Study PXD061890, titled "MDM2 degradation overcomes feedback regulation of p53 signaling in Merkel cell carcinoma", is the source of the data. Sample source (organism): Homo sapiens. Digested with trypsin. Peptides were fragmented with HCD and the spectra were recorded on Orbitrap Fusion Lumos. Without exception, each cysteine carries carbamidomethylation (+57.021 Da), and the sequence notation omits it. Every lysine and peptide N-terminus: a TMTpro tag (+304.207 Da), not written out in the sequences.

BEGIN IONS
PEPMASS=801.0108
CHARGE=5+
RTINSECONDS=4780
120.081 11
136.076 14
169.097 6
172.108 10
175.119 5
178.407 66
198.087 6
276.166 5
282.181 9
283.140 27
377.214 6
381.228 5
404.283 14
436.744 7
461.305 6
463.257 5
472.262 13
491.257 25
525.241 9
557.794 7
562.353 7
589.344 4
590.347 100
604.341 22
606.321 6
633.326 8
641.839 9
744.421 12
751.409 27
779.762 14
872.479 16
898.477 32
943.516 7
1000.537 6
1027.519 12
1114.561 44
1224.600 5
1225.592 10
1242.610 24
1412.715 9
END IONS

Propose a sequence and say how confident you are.
VGEPGQAGNPALVSAYGTGLEGGTTGIQSEFFINTTR
How sure: 99%

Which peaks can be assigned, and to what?
m/z 120.081: F immonium
m/z 136.076: Y immonium
m/z 169.097: internal PA
m/z 175.119: y1
m/z 276.166: y2
m/z 282.181: internal PAL
m/z 283.140: internal PGQ
m/z 377.214: y3
m/z 404.283: b1
m/z 461.305: b2
m/z 491.257: y4
m/z 525.241: internal PGQAGN
m/z 562.353: a3
m/z 590.347: b3
m/z 604.341: y5
m/z 744.421: b5
m/z 751.409: y6
m/z 872.479: b6
m/z 898.477: y7
m/z 943.516: b7
m/z 1000.537: b8
m/z 1027.519: y8
m/z 1224.600: y10-H2O
m/z 1225.592: y10-NH3
m/z 1242.610: y10
m/z 1412.715: y12

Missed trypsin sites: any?
No missed cleavages.